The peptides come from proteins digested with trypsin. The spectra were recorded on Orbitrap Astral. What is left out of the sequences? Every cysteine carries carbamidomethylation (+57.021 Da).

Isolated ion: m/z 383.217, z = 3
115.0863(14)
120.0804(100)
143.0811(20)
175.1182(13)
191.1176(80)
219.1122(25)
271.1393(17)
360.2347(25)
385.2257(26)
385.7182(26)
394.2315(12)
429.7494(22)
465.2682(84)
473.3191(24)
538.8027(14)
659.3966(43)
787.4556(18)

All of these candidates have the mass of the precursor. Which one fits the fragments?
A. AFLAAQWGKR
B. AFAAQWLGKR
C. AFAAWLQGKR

Answer: B
b and y ions with a match: 5 for A, 10 for B and 8 for C.

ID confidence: 99%
Explained peaks: 120.0804 -> immonium F | 465.2682 -> y(8)(2+) | 191.1176 -> a(2) | 659.3966 -> y(5) | 385.7182 -> y(6)-17(2+) | 360.2347 -> y(3) | 219.1122 -> b(2) | 473.3191 -> y(4) | 429.7494 -> y(7)(2+) | 143.0811 -> AA internal | 787.4556 -> y(6) | 271.1393 -> AAQ internal | 115.0863 -> AA-28 internal | 538.8027 -> y(9)(2+) | 175.1182 -> y(1) | 394.2315 -> y(6)(2+)